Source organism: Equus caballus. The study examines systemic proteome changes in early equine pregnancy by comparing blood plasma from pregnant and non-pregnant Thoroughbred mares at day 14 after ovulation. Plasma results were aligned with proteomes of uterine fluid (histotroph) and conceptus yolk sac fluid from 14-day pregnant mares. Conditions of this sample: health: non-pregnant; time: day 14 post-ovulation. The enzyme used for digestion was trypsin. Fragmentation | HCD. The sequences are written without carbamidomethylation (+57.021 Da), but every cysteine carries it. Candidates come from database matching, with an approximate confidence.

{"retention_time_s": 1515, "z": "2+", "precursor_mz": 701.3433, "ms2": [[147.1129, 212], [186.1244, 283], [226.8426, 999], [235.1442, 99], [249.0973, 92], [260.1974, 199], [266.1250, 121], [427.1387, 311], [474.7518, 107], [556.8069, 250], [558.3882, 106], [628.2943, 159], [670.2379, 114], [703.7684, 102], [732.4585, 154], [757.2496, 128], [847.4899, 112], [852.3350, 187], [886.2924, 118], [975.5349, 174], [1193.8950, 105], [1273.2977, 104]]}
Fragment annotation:
147.1129,y1+
260.1974,y2+
732.4585,y7+
847.4899,y8+
975.5349,y9+
556.8069,y10++
427.1387,b3+
670.2379,b5+
757.2496,b6+
628.2943,b11++
852.3350,b7-H2O+
186.1244,int. GK
266.1250,int. HQ
Rank 1: CEHQDSISGKLK
Estimated confidence: 99%
Calculated monoisotopic mass: 1400.6718 Da
Backbone bonds with an ion: 7 of 11
From protein: Albumin (ALB, P35747)
Protein positions: 288-299
Species: Equus caballus
Neutral mass: 1400.672 Da